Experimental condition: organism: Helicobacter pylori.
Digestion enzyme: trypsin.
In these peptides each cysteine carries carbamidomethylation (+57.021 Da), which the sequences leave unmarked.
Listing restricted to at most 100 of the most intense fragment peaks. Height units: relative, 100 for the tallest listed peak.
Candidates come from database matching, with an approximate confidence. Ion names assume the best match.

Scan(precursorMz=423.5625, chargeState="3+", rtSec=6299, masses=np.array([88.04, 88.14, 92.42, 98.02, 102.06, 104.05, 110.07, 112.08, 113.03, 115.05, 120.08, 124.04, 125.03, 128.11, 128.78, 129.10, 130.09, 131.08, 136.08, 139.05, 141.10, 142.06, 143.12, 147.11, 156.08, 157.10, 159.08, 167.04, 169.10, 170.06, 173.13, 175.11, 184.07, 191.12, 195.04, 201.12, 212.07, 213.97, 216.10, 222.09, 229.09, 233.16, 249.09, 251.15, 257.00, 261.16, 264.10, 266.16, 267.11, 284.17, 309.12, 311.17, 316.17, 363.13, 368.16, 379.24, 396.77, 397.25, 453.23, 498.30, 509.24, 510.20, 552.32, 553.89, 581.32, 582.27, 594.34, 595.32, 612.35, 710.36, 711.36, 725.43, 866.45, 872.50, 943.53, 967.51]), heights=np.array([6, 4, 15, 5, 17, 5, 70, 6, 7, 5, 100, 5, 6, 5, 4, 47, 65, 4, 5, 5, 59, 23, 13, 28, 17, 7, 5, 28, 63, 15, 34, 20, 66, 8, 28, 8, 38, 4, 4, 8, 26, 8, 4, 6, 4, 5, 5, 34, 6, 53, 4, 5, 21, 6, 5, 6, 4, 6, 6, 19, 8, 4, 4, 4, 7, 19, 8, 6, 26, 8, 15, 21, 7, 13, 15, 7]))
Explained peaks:
110.07,imm H
120.08,imm F
129.10,y(1)-H2O
130.09,y(1)-NH3
147.11,y(1)
212.07,b(2)-NH3
229.09,b(2)
266.16,y(2)-H2O
284.17,y(2)
309.12,b(3)-NH3
316.17,int. PAF
379.24,y(3)-H2O
397.25,y(3)
498.30,y(4)
594.34,y(5)-H2O
595.32,y(5)-NH3
612.35,y(5)
725.43,y(6)
872.50,y(7)
943.53,y(8)
967.51,b(9)-H2O
ID: NNPAFLNTIHK (confident)
Chemical formula: C57H89N17O16
Calculated mass: 1267.6673 Da
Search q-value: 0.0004
Protein match: 2,3-bisphosphoglycerate-independent phosphoglycerate mutase (gpmI, A0ABD4B589)
Residues: 92-102
Organism: Helicobacter pylori
Residues the ladder does not order: none